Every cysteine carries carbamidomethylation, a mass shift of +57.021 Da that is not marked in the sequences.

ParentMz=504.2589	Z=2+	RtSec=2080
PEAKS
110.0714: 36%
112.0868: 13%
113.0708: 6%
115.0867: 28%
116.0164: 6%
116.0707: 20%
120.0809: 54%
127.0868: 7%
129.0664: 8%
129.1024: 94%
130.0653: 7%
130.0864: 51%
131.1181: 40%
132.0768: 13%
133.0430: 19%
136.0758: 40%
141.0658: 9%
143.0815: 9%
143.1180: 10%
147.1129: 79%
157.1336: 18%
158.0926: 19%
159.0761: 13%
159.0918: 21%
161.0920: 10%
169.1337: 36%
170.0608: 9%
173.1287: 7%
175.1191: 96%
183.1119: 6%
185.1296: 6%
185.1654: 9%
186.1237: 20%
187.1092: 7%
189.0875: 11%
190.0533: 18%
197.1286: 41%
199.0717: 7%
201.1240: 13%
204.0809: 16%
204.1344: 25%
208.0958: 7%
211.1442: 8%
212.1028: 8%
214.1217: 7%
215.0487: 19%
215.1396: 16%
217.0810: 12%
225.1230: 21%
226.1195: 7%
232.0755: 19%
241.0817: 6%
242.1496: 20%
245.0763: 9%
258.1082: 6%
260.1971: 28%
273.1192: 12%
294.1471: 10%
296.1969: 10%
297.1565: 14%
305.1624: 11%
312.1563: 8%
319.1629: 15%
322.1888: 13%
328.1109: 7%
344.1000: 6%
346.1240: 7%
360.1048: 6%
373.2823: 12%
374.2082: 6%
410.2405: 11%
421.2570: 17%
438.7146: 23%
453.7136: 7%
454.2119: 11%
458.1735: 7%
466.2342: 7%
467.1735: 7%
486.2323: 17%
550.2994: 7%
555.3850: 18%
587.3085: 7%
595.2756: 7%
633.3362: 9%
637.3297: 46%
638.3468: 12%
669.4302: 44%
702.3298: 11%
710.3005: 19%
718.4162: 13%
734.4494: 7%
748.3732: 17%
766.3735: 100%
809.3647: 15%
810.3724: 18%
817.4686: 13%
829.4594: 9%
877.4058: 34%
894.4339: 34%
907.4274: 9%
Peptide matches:
#1 IQESEVFR, probability 99%
Modified residues: none
Molecular formula: C44H70N12O15
Share of listed intensity explained: 29%
Source protein: Synaptojanin-1 (SYNJ1, A0A5F9CCT6)
Neutral mass: 1006.503 Da
Residues the ladder does not order: none
Explained peaks:
112.0868 → R-NH3 immonium
120.0809 → F immonium
158.0926 → y1-NH3
175.1191 → y1
225.1230 → b2-NH3
242.1496 → b2
305.1624 → y2-NH3
322.1888 → y2
346.1240 → ESE internal
421.2570 → y3
438.7146 → y7-H2O++
550.2994 → y4
637.3297 → y5
748.3732 → y6-H2O
766.3735 → y6
877.4058 → y7-NH3
894.4339 → y7

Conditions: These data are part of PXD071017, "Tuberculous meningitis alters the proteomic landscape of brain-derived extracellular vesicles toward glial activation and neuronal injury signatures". The sample comes from Oryctolagus cuniculus. Recorded for this sample: material: brain-derived extracellular vesicles. Proteins were digested with trypsin. MS/MS acquired on Orbitrap Exploris 240.